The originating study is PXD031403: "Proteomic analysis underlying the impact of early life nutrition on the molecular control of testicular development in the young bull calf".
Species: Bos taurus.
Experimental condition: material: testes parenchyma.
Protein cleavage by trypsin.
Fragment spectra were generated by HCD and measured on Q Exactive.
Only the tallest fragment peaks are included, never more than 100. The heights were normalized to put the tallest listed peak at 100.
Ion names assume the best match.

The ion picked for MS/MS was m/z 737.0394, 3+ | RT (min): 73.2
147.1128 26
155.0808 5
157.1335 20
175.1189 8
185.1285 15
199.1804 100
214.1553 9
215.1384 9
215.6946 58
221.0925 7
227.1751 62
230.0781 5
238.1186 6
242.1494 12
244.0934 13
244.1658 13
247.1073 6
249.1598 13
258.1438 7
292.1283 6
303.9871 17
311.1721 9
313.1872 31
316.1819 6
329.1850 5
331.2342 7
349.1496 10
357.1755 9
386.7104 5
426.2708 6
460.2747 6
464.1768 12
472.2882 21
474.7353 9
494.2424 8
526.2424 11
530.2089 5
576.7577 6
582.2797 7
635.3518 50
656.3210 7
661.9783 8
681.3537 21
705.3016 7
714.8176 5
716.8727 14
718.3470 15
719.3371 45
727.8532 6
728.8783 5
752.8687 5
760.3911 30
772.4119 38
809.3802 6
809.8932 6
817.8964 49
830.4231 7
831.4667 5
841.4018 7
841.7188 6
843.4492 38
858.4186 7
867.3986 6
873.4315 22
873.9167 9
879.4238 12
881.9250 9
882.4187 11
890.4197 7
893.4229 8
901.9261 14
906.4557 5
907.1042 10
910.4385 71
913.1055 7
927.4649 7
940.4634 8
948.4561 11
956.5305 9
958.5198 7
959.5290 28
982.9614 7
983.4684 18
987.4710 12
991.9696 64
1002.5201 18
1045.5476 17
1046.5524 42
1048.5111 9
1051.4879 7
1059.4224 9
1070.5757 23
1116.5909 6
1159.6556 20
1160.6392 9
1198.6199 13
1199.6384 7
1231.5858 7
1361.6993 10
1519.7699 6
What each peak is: {"a2": 199.18, "y16++": 910.44, "y17++": 991.97, "b2": 227.18, "y5": 635.35, "y14++": 817.90, "y7": 843.45, "y6": 772.41, "y13++": 760.39, "y9": 1070.58, "y4": 472.29, "y11++": 681.35, "internal IA-CO": 157.13, "y17-NH3++": 983.47, "internal IA": 185.13, "y16-NH3++": 901.93, "y12++": 716.87, "internal QD": 244.09, "y10": 1198.62, "b17-NH3++": 987.47, "internal YGQD": 464.18, "y15++ M+1": 882.42, "y11": 1361.70, "internal YGQ": 349.15, "y18++": 1048.51, "y8": 956.53, "y15++": 881.93, "y17-H2O++": 982.96, "internal YG": 221.09, "internal YQ": 292.13, "y14-NH3++": 809.38, "y3": 316.18, "y13": 1519.77, "y6++": 386.71}
Candidates: {"LLYGQDSAYQNIAHYRPIS": "very high"}
Mods: none
Theoretical neutral mass: 2208.0964 Da
Cleavages seen: 16 of 18
Organism: Bos taurus
Precursor neutral mass: 2208.096 Da
Specificity: one end was not made by the enzyme
Order taken from the database: P17-S19